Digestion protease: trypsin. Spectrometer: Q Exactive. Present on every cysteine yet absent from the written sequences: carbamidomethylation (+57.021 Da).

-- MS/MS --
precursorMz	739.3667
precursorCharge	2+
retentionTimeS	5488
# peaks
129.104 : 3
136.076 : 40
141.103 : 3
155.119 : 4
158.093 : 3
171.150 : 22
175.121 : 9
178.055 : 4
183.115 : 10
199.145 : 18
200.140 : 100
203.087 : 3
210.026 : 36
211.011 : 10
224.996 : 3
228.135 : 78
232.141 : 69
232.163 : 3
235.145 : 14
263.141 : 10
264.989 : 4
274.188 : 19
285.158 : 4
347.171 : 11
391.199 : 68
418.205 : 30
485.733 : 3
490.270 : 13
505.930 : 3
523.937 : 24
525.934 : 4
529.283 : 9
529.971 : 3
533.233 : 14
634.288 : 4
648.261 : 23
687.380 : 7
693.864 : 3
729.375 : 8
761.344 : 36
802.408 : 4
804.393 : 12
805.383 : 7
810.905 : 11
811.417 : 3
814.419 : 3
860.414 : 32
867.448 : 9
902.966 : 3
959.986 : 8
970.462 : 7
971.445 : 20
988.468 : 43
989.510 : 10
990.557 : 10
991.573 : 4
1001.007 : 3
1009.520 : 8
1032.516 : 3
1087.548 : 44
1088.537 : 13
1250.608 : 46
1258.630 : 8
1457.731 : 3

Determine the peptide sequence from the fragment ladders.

The precursor at m/z 739.3667, charge 2+, has a neutral mass of 1476.719 Da.

In the y series, reading runs from the C-terminus and begins at water plus a proton (19.018):
y1 175.121: +156.103 = R
y2 232.141: +57.020 = G
y3 347.171: +115.030 = a gap consistent with D
y4 418.205: +71.034 = A
y5 533.233: +115.028 = D
y6 648.261: +115.028 = D
y7 761.344: +113.083 = L/I
y8 860.414: +99.070 = V
y9 988.468: +128.054 = Q
y10 1087.548: +99.080 = V
y11 1250.608: +163.060 = Y
Step from the last y ion to MH+: 227.12 = a gap (could be L/I + N, or Q + V, in either order)

We read the b series from the N-terminus, starting from a proton (1.007):
b2 228.135: +227.128 = a gap (could be A + R, or L/I + N, or Q + V, in either order)
b3 391.199: +163.064 = Y
b4 490.270: +99.071 = V

Reading, N- to C-terminus: <gap 227.128>YVQVLDDA<gap 115.030>GR (unresolved stretches are given as masses). Mass does not tell L from I, so L stands for either.

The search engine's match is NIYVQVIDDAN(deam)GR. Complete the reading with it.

227.128 Da is NI, whose residues add up to 227.127.
115.030 Da is N(deam), whose residues add up to 115.027.
Peptide mass: 1476.721 Da (calculated).

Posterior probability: 99%
Peak identities: {"136.08": "imm. Y", "158.09": "y1-NH3", "175.12": "y1", "200.14": "a2", "228.14": "b2", "232.14": "y2", "235.15": "internal YV-CO", "263.14": "internal YV", "347.17": "y3", "391.20": "b3", "418.21": "y4", "485.73": "y9-H2O 2+", "490.27": "b4", "533.23": "y5", "648.26": "y6", "761.34": "y7", "860.41": "y8", "970.46": "y9-H2O", "971.45": "y9-NH3", "988.47": "y9", "1087.55": "y10", "1250.61": "y11"}